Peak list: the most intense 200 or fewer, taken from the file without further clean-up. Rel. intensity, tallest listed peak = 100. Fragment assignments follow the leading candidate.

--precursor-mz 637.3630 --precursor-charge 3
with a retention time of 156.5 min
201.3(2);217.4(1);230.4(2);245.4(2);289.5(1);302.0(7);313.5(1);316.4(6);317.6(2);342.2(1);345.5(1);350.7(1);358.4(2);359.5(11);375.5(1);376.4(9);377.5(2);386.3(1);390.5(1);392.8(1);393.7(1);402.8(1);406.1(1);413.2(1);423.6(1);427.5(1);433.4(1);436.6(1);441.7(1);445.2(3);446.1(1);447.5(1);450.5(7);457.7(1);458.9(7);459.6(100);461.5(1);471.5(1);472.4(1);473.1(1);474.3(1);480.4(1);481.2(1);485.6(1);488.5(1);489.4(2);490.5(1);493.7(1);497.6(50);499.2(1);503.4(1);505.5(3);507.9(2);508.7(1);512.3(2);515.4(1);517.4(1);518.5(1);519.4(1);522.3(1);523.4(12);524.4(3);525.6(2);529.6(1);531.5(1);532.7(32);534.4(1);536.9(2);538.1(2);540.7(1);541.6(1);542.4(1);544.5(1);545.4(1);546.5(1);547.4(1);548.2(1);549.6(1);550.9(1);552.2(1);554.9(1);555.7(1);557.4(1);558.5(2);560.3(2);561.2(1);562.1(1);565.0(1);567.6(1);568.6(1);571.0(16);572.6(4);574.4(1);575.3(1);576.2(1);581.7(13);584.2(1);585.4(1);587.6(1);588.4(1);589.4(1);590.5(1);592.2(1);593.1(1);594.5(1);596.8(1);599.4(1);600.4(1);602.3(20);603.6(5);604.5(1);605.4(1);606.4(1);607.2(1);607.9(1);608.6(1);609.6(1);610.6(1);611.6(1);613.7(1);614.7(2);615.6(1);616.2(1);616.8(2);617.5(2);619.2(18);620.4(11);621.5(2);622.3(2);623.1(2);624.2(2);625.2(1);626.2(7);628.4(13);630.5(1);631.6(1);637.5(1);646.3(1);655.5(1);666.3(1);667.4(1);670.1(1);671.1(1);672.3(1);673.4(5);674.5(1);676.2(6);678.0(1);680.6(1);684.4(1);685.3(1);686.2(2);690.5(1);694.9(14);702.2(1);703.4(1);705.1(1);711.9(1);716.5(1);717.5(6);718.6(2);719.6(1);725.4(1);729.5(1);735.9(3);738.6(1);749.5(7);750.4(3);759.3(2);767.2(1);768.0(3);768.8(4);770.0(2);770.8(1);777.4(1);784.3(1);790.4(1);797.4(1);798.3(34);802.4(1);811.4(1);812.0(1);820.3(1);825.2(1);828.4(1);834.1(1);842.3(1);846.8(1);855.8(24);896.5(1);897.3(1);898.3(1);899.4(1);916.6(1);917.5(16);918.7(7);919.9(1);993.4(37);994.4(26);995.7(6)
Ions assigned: 376.4 y3 +SNR, 523.4 y4 +F, 993.4 y8, 497.6 y8 2+, 676.2 y9 2+ +K(tmt), 798.3 y11 2+ +PF, 532.7 y11 3+, 855.8 y12 2+ +D, 571.0 y12 3+, 201.3 b2 +SL, 917.5 b6, 459.6 b6 2+, 507.9 b7 2+ +P, 581.7 b8 2+ +F, 694.9 b10 2+ +II, 768.0 b11 2+ +F, 619.2 y5-NH3, 377.5 y3 M+1, 524.4 y4 M+1, 918.7 b6 M+1, 994.4 y8 M+1
Putative peptide: SLDPFK(tmt)PFIIFSNR
How sure: confident
Mods: a TMT 6/10/11-plex tag on K6 | Formula: C89[13C]4H141N20[15N]O22 | Theoretical neutral mass: 1909.0665 Da | Backbone bonds with an ion: 8 of 13 | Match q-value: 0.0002 | Species: Mus musculus | Stretches of unproven order: S1-L2, P4-F5, S12-R14

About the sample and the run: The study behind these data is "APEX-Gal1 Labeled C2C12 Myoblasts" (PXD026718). The analysed material came from Mus musculus. Conditions of this sample: strain: C2C12; material: myoblast cells; treatment: APEX-galectin-1 proximity labeling; extract: streptavidin enrichment of biotinylated proteins. Enzyme: trypsin. The peptide ions were fragmented by CID; the mass spectrometer was Orbitrap Fusion. MS2 resolution: low (0.5 m/z tolerance).